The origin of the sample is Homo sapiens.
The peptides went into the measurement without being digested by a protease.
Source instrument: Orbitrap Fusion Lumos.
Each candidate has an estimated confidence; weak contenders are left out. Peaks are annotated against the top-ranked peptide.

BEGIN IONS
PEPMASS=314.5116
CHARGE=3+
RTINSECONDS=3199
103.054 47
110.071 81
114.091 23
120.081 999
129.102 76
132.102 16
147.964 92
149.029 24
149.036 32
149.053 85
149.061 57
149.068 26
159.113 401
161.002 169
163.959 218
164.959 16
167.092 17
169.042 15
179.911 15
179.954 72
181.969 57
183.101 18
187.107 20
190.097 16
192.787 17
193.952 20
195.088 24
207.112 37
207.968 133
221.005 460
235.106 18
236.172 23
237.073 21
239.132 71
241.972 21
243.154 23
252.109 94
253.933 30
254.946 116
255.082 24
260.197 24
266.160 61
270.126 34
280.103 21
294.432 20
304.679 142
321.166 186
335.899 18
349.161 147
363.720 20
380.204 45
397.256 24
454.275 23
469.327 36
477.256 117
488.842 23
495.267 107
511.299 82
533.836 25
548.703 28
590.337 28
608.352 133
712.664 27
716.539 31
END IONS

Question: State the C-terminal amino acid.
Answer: Leucine or isoleucine [L/I].

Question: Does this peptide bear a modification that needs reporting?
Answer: No, there is none to report.

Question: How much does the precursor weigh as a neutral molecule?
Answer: Neutral mass: 940.513 Da; formula: (m/z − 1.00728) × 3.

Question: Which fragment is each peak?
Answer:
- 110.071: immonium H
- 114.091: y1-H2O
- 120.081: immonium F
- 132.102: y1
- 207.112: a2
- 235.106: b2
- 252.109: internal GGH
- 260.197: y2
- 304.679: y6++
- 349.161: internal PGGH
- 380.204: internal GGHK
- 397.256: y3
- 454.275: y4
- 477.256: internal PGGHK
- 511.299: y5
- 608.352: y6

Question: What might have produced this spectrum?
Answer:
  FSVPGGHKL: high, 99%